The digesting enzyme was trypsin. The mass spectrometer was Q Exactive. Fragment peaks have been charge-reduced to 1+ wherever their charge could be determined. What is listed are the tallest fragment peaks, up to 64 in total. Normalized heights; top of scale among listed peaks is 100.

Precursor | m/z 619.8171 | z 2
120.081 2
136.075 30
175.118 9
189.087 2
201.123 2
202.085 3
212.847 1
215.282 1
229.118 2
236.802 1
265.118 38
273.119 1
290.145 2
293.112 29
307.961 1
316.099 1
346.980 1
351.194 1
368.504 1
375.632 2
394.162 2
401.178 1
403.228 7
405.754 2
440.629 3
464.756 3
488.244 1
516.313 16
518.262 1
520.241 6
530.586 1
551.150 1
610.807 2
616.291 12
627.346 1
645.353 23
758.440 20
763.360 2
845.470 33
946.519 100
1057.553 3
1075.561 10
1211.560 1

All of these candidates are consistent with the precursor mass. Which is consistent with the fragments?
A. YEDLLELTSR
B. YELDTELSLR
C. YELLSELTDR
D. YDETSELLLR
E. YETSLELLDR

Which one? E, YETSLELLDR. Matching the b and y ions to the spectrum gives 5 for A, 4 for B, 5 for C, 2 for D and 11 for E.

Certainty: 99%
Labelled peaks: y1+ = 175.118, y2+ = 290.145, y3+ = 403.228, y4+ = 516.313, y5+ = 645.353, y6+ = 758.440, y7+ = 845.470, y8+ = 946.519, y9+ = 1075.561, b2+ = 293.112, b3+ = 394.162, y2-NH3+ = 273.119, y5-H2O+ = 627.346, y8-H2O++ = 464.756, y9-H2O+ = 1057.553, a2+ = 265.118, p-H2O++ = 610.807, TS internal = 189.087, SL internal = 201.123, LD internal = 229.118, Imm-Y = 136.075